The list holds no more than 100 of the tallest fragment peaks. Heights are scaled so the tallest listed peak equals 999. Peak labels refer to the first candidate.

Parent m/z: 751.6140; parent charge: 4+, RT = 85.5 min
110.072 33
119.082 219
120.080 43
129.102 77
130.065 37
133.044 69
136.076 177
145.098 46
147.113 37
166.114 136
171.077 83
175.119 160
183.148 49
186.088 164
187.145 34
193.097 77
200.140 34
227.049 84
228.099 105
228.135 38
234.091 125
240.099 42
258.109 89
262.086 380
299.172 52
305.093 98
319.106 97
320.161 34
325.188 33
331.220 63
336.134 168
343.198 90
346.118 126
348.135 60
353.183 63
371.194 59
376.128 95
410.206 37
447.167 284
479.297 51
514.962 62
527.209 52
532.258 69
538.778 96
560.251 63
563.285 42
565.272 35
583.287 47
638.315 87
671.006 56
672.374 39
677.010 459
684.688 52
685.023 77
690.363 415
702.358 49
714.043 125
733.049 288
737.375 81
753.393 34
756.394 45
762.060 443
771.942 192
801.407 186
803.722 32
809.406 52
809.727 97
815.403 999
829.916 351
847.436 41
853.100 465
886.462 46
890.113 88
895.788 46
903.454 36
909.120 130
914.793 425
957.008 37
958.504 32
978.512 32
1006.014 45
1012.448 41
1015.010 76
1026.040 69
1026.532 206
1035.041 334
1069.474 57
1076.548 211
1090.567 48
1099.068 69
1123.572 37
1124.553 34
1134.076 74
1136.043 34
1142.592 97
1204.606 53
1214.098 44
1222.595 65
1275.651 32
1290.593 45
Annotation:
815.403	y22+++
853.100	y23+++
762.060	y21+++
914.793	y25+++
690.363	y18+++
262.086	b2
1035.041	y18++
733.049	y20+++
447.167	b4
1026.532	y18-NH3++
771.942	y13++
186.088	internal-GQ
175.119	y1
166.114	y2++
346.118	internal-C[Carbamidomethyl]GQ
234.091	a2
714.043	y19+++
305.093	internal-C[Carbamidomethyl]SG
319.106	b3
1142.592	y21++
376.128	internal-C[Carbamidomethyl]SGA
258.109	internal-EQ
1134.076	y21-NH3++
532.258	a5
1026.040	y18-H2O++
133.044	C(cam) immonium
1099.068	y20++
1222.595	y22++
331.220	y2
560.251	b5
514.962	y13+++
299.172	internal-GQI
527.209	internal-PGEQD
479.297	y8++
1090.567	y20-NH3++
895.788	y24+++
1214.098	y22-NH3++
240.099	internal-EQ-H2O
Top hit: TC[Carbamidomethyl]GQIC[Carbamidomethyl]SGAPGEQDSRVNEILSALERR (very likely, 90%)
Calculated mass: 3002.4298 Da
Error: -1.0 ppm
Backbone bonds with an ion: 12 of 26
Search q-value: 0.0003
Protein's organism: Mus musculus
Observed mass: 3002.427 Da
Residues whose order the peaks leave open: T1-C2, P10-D14, S15-E19, I20-E25

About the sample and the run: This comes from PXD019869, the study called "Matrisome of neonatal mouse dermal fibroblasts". Biological source: Mus musculus. Recorded for this sample: material: extracellular matrix deposited by neonatal dermal fibroblasts; genotype: wild type; extract: decellularized matrix, urea solubilized, deglycosylated, Lys-C/trypsin digest. The proteins underwent trypsin digestion. Measured on LTQ Orbitrap Velos.